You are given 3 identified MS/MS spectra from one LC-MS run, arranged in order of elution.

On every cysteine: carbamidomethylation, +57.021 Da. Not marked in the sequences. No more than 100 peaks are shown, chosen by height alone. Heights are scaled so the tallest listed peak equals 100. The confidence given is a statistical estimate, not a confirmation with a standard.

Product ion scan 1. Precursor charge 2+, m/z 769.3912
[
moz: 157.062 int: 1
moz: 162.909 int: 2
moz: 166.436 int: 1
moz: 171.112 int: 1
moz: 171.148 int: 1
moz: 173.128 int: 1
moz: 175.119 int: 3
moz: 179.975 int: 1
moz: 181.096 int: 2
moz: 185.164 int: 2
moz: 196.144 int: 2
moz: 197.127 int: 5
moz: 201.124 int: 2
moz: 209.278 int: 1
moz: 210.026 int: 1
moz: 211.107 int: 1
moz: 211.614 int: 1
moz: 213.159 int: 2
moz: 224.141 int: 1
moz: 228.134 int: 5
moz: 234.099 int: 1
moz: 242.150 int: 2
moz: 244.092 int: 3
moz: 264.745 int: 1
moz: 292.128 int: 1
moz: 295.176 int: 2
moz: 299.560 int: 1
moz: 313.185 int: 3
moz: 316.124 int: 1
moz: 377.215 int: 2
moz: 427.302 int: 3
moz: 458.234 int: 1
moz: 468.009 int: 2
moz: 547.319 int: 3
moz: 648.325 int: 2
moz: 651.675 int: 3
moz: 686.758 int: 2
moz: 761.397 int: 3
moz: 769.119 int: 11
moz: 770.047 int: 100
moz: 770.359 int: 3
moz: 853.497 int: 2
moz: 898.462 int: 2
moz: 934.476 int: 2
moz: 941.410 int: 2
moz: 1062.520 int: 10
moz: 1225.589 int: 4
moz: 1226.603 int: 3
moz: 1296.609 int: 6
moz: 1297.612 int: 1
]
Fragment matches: 175.12: y1, 224.14: b2-H2O, 242.15: b2, 295.18: b3-H2O, 313.19: b3, 377.22: y3, 458.23: b4-H2O, 547.32: y5, 934.48: y8, 1062.52: y9, 1225.59: y10, 1226.60: y10 13C, 1296.61: y11, 1297.61: y11 13C
First choice: QLAYQNSWGITTR
Confidence: 99%
Backbone bonds with an ion: 7 of 12; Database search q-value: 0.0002

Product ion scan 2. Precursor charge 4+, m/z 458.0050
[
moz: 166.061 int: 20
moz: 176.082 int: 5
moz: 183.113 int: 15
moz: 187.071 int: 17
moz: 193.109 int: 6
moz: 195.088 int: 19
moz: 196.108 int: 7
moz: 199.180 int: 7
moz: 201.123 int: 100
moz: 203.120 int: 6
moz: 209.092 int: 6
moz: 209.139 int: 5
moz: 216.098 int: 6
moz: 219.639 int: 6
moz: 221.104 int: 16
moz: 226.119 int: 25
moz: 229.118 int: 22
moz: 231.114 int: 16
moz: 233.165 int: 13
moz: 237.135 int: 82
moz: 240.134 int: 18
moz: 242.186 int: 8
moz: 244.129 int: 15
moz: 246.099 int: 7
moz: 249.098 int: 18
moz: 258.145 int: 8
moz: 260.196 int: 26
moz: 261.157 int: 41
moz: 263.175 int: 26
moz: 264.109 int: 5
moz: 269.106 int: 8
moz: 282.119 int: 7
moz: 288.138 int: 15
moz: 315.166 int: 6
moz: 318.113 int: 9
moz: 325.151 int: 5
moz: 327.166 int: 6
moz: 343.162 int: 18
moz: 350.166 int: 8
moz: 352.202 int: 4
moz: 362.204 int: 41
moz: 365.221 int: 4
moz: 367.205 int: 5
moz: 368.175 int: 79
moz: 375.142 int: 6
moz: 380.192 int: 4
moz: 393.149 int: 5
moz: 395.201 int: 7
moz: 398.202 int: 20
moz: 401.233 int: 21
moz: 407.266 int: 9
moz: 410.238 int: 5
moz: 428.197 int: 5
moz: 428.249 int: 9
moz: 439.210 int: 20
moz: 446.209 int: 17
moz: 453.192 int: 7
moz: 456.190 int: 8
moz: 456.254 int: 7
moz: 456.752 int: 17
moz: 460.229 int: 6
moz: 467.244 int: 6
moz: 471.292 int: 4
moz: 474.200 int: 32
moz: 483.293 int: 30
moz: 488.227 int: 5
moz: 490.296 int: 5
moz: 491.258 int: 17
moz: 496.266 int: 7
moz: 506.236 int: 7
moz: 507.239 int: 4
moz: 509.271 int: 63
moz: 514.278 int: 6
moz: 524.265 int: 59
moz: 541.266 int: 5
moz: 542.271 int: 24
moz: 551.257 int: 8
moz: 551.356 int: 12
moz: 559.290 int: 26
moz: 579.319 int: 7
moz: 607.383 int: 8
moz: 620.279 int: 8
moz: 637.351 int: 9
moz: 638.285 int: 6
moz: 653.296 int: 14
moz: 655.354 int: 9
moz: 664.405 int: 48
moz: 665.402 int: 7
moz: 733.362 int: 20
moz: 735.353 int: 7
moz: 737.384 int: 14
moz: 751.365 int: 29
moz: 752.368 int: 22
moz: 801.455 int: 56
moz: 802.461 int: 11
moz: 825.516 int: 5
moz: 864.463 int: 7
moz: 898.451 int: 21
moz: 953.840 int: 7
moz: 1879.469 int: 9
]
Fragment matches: 242.19: b2, 260.20: y2, 401.23: y7++, 407.27: y3, 410.24: b4-H2O, 428.25: b4, 456.25: y8-H2O++, 542.27: b5-NH3, 559.29: b5, 579.32: y10++, 607.38: y5, 655.35: b6-NH3, 664.41: y6, 801.46: y7, 802.46: y7 13C
First choice: LKGEMLDLQHGSLFLK
Confidence: 99%
Backbone bonds with an ion: 9 of 15; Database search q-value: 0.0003
Another precursor seems to contribute: VHMVGIDIFTNK (3+, m/z 458.58): 237.14: b2, 261.16: y2, 362.20: y3, 368.18: b3, 467.24: b4, 509.27: y4, 524.27: b5, 637.35: b6, 737.38: y6

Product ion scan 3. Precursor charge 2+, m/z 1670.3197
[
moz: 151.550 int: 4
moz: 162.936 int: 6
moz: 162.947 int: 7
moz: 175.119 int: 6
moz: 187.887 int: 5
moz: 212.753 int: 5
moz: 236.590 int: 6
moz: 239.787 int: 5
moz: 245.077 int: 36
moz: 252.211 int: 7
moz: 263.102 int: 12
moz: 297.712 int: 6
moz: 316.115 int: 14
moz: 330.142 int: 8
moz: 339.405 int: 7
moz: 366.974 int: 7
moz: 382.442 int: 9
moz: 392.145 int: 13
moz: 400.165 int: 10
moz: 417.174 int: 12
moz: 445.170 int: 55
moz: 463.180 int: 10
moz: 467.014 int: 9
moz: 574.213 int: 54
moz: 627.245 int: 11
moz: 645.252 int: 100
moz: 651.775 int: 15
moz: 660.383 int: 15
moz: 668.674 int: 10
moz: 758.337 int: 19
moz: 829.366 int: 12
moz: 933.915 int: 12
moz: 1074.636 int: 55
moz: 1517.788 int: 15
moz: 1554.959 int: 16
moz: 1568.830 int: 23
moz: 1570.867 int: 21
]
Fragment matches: 175.12: y1, 245.08: int(DE), 263.10: int(FD), 316.12: int(DEA), 330.14: b3, 392.15: int(FDE), 417.17: a4, 445.17: b4, 463.18: int(AFDE), 574.21: b5, 627.25: b6-H2O, 645.25: b6, 660.38: y5, 758.34: b7, 829.37: b8, 1074.64: y9
First choice: [-17.0265]-QAFDEAIAELDTLNEESYKDSTLIMQLLR
Confidence: 90%
Backbone bonds with an ion: 9 of 28; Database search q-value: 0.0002

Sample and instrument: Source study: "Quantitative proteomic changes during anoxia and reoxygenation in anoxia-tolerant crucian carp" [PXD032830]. Conditions of this sample: organism: Carassius carassius. Protease used: trypsin. Note that the instrument was Q Exactive.